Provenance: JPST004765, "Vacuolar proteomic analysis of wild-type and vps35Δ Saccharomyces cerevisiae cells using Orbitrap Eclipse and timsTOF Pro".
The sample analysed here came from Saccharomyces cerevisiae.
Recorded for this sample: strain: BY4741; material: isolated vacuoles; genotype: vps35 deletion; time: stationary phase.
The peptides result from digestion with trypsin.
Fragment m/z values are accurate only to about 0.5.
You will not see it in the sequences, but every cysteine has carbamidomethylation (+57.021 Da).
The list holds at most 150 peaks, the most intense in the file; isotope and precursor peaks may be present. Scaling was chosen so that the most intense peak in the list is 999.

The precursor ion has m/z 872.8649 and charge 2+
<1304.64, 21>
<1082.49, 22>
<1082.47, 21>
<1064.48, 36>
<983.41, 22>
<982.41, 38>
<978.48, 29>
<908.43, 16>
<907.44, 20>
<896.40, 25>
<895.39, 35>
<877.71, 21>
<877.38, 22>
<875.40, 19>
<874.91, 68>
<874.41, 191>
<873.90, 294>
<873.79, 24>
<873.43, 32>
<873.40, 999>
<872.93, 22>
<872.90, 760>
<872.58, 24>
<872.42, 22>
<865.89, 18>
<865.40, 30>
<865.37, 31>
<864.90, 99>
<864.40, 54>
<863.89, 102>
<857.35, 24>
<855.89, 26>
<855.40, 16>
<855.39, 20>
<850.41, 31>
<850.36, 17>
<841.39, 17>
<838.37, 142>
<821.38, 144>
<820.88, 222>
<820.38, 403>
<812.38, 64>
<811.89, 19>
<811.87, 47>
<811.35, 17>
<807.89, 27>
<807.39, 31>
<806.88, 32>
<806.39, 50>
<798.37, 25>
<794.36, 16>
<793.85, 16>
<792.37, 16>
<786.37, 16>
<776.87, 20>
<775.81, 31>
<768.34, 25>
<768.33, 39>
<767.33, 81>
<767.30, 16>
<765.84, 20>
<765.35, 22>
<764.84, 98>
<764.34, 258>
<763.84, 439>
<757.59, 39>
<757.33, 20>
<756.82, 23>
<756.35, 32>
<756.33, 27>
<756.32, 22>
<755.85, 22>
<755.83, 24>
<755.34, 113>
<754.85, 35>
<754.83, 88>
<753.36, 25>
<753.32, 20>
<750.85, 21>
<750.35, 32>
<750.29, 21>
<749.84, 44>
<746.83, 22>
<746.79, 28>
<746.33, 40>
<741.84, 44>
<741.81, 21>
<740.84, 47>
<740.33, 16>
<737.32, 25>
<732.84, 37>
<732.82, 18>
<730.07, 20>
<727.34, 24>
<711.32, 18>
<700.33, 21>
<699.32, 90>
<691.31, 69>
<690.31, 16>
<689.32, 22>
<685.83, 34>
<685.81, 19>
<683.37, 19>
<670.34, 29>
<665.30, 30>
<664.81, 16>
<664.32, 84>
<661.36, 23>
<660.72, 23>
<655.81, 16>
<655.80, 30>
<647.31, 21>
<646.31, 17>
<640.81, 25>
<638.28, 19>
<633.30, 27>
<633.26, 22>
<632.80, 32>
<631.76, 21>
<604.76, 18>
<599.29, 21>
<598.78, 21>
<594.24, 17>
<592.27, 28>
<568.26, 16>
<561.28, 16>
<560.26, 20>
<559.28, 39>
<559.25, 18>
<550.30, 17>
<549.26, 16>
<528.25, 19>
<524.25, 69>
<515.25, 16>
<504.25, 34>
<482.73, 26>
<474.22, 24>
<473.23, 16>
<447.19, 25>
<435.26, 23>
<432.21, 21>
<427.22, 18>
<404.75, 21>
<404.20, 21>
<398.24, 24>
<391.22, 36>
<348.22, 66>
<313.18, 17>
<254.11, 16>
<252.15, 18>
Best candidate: SPSHDNEAGSVDNSEIS - 99%
Modified residues: none; Error: -1.8 ppm; Backbone bonds with an ion: 11 of 16; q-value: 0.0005; Protein match: DNA-binding protein REB1 (REB1, P21538); Protein's organism: Saccharomyces cerevisiae; Residues whose order the peaks leave open: S1-D5, I16-S17
Peak annotations: 254.11 b3-H2O, 348.22 y3, 391.22 b4-H2O, 435.26 y4, 524.25 b5, 549.26 y5, 638.28 b6, 646.31 y6-H2O, 664.32 y6, 699.32 b14++, 746.33 y7-NH3, 750.35 b7-NH3, 763.84 b15++, 767.33 b7, 768.33 b7 13C, 820.38 b8-H2O or b16++, 838.37 b8, 850.41 y8, 863.89 prec-H2O++, 877.38 b9-H2O, 895.39 b9, 896.40 b9 13C, 907.44 y9, 978.48 y10, 982.41 b10, 983.41 b10 13C, 1064.48 b11-NH3